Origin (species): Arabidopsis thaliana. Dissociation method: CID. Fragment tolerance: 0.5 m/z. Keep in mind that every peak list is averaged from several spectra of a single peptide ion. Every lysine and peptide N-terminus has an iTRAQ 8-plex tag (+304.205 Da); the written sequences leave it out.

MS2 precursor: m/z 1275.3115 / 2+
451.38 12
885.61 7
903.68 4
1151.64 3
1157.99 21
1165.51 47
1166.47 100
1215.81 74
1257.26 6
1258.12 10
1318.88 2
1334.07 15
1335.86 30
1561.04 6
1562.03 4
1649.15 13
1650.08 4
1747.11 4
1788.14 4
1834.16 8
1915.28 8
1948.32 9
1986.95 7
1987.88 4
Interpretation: AILNSVKPELLQALK (99%)
Elemental formula: C96[13C]21H205N28[15N]3O30 | Matched intensity: 33% | Bonds covered: 7 of 14 | Source protein: ATP synthase subunit alpha, mitochondrial (ATPA, P92549) | Location: 470-484 | Organism: Arabidopsis thaliana
Ion assignments: {"451.38": "y1", "885.61": "b6-NH3", "1215.81": "y8", "1561.04": "b9", "1562.03": "b9 M+1", "1747.11": "y10", "1834.16": "y11", "1915.28": "b12", "1948.32": "y12"}